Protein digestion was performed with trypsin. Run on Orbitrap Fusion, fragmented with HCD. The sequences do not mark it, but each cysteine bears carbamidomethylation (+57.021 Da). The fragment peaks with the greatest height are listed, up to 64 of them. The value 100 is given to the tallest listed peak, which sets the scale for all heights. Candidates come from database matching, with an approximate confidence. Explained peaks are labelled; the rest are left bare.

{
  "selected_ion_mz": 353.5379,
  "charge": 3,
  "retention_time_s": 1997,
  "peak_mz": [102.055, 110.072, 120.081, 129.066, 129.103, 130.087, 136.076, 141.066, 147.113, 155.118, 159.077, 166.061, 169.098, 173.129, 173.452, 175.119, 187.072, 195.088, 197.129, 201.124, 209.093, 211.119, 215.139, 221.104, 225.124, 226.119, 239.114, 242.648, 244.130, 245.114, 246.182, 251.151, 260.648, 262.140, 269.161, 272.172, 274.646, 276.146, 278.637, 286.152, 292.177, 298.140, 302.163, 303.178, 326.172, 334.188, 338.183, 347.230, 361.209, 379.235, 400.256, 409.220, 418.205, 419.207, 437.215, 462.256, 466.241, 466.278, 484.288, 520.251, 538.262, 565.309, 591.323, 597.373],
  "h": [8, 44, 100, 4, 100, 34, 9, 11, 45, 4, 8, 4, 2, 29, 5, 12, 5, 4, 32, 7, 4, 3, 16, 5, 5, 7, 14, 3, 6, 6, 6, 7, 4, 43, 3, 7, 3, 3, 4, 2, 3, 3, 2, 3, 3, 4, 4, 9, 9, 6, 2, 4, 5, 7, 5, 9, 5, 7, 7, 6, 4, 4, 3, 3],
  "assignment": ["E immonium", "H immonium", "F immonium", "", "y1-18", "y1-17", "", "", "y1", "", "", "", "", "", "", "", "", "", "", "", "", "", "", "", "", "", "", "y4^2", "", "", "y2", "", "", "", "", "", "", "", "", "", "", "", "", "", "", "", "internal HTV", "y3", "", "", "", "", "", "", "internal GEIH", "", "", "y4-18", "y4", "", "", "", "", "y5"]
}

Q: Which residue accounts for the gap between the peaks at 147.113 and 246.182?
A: A gap of 99.069 fits valine (V), residue mass 99.068.

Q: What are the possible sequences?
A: FKGEIHTVK
Confidence in the match: 99%

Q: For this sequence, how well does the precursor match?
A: The expected m/z is 353.5380, making the error -0.1 ppm.

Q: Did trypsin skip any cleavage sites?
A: 1, after K2.

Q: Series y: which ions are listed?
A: y1, y2, y3, y4 and y5.